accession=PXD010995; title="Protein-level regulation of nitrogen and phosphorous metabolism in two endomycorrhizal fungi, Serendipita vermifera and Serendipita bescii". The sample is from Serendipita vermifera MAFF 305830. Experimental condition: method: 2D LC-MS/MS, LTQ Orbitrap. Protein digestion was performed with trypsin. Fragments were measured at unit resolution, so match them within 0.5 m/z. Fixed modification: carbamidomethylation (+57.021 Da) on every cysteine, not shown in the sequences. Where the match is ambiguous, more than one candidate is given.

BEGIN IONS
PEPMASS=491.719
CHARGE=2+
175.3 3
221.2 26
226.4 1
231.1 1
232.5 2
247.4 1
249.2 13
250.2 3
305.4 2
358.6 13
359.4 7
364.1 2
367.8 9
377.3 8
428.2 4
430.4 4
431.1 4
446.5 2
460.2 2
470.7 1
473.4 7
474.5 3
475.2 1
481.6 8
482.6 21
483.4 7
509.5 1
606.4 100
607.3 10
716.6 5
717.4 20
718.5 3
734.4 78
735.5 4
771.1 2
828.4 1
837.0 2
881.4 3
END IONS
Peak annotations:
mz,ion
221.2,a2
231.1,b2-H2O
249.2,b2
367.8,y6^2
377.3,b3
482.6,precursor-H2O^2
606.4,y5
607.3,y5 13C
717.4,y6-NH3
718.5,y6-NH3 13C
734.4,y6
735.5,y6 13C
881.4,y7
Hits:
1. TFQPCSDK | confident, 98%
Modifications: only the fixed ones
Protein: Glucoamylase (M408DRAFT_328496, A0A0C2WVD7)
Protein positions: 356-363
Organism: Serendipita vermifera